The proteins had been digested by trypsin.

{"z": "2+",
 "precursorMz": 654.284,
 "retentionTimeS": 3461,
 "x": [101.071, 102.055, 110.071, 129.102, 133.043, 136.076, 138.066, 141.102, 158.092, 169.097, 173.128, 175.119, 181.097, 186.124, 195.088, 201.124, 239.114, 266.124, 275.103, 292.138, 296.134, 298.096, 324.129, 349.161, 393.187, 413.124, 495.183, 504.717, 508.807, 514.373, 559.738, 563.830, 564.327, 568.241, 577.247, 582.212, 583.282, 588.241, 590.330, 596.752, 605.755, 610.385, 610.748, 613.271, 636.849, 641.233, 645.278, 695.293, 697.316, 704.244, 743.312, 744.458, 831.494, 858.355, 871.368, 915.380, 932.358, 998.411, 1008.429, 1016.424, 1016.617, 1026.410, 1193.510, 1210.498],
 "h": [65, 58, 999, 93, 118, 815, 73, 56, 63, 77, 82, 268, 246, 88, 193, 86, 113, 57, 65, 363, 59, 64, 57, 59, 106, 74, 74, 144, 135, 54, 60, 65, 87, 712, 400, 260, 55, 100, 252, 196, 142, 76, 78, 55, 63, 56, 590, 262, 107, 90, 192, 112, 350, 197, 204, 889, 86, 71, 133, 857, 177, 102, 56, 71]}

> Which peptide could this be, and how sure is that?
PGHTGYLSC[Carbamidomethyl]C[Carbamidomethyl]R, high

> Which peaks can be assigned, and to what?
110.071 (immonium H), 133.043 (immonium C(cam)), 136.076 (immonium Y), 158.092 (y1-NH3), 173.128 (internal LS-CO), 175.119 (y1), 195.088 (internal GH), 201.124 (internal LS), 239.114 (internal HT), 292.138 (b3), 296.134 (internal GHT), 393.187 (b4), 495.183 (y3), 568.241 (y9-H2O 2+), 577.247 (y9 2+), 582.212 (y4), 596.752 (y10-H2O 2+), 605.755 (y10 2+), 613.271 (b6), 645.278 (precursor-H2O 2+), 695.293 (y5), 858.355 (y6), 915.380 (y7), 998.411 (y8-H2O), 1016.424 (y8), 1210.498 (y10)

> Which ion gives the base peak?
The ion immonium H accounts for m/z 110.071: the immonium ion of histidine.

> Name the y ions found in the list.
y1, y3, y4, y5, y6, y7, y8, y9 and y10.

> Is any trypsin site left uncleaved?
There are none.

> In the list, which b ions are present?
b3, b4 and b6.